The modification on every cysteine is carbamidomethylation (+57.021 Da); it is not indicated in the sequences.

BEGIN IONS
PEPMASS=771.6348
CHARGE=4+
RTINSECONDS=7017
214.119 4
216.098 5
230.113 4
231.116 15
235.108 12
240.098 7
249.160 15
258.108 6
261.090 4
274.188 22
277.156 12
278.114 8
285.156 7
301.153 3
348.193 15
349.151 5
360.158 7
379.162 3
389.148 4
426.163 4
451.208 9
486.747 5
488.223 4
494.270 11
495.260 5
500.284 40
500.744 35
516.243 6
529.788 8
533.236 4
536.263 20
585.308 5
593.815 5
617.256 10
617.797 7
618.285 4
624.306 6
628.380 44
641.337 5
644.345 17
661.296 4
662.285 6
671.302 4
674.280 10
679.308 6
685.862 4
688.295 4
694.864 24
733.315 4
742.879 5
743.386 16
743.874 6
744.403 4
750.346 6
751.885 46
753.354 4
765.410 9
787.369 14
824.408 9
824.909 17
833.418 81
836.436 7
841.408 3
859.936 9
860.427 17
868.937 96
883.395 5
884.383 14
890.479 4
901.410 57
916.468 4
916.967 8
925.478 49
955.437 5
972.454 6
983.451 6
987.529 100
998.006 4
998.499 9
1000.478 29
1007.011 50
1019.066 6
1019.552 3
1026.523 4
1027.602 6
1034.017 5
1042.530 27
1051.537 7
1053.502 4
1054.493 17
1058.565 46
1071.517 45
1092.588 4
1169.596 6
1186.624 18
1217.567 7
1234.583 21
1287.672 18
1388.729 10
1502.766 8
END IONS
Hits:
1) VMEQEGLNVAYLAYNTTQAPFDKPEVR (0.99)
Modified residues: none
Calculated mass: 3082.5070 Da
Explained intensity: 83%
Bonds covered: 22 of 26
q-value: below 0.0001
Measured neutral mass: 3082.510 Da
Order taken from the database: V1-M2, F21-D22, P24-E25, V26-R27
Peak annotations:
987.529 → y8
868.937 → y15 2+
833.418 → y14 2+
901.410 → b8
1007.011 → y17 2+
925.478 → y16 2+
751.885 → y13 2+
1058.565 → y9
1071.517 → b10
628.380 → y5
500.284 → y4
1000.478 → b9
1042.530 → y18 2+
694.864 → y12 2+
274.188 → y2
1234.583 → b11
1287.672 → y11
1186.624 → y10
644.345 → y11 2+
1054.493 → b10-NH3
860.427 → y15-NH3 2+
824.909 → y14-NH3 2+
249.160 → internal-YL-CO
231.116 → b2
348.193 → internal-AYL
787.369 → b7
884.383 → b8-NH3
235.108 → internal-AY
277.156 → internal-YL
494.270 → y8 2+
674.280 → b6
617.256 → b5
1388.729 → y12
824.408 → y14-H2O 2+
859.936 → y15-H2O 2+
998.499 → y17-NH3 2+
1502.766 → y13
529.788 → y9 2+
916.967 → y16-NH3 2+
278.114 → internal-YN
285.156 → internal-GLN
240.098 → internal-EQ-H2O
360.158 → b3
983.451 → b9-NH3
258.108 → internal-EQ
1169.596 → y10-NH3
593.815 → y10 2+
585.308 → y10-NH3 2+
216.098 → internal-NT
1034.017 → y18-NH3 2+
349.151 → internal-AYN
883.395 → b8-H2O
742.879 → y13-H2O 2+
488.223 → b4
1053.502 → b10-H2O
685.862 → y12-H2O 2+
916.468 → y16-H2O 2+
998.006 → y17-H2O 2+
890.479 → y7
261.090 → internal-ME
389.148 → internal-MEQ
214.119 → internal-NV
230.113 → internal-TQ
301.153 → internal-TQA
379.162 → internal-YNT

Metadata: Digested with trypsin. Instrument: Q Exactive.